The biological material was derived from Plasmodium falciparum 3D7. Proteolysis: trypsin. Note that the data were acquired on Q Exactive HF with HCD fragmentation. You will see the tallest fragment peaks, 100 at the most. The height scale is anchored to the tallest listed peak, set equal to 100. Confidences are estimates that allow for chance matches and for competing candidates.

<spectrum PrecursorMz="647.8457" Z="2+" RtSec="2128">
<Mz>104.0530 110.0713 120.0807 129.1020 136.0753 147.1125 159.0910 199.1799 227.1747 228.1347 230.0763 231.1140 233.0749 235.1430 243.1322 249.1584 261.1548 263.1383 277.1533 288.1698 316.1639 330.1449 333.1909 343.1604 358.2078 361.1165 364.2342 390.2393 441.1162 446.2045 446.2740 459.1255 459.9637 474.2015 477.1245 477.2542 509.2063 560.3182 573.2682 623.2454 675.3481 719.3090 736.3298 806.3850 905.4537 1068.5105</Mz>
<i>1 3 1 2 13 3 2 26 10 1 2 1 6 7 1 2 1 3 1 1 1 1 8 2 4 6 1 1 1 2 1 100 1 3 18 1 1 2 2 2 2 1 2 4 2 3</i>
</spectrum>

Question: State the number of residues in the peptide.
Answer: 10 residues.

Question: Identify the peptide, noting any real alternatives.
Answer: IIYVMDNIWK [high]

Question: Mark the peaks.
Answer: y1 +K = 147.1125; y2 +W = 333.1909; y3 +I = 446.2740; y4 +N = 560.3182; y5 +D = 675.3481; y6 +M = 806.3850; y7 +V = 905.4537; y8 +Y = 1068.5105; b2 +II = 227.1747; b3 +Y = 390.2393; y1-H2O = 129.1020; y2-NH3 = 316.1639; a2 = 199.1799; int DNI = 343.1604; int MDN = 361.1165; int MDNI = 474.2015; int YVMD = 509.2063; imm. M = 104.0530; imm. Y = 136.0753; imm. W = 159.0910

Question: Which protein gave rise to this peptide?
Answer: phosphatidylinositol 3-kinase (PF3D7_0515300, Q8I3V5), residues 1895 to 1904.

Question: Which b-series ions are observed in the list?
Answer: b2 and b3.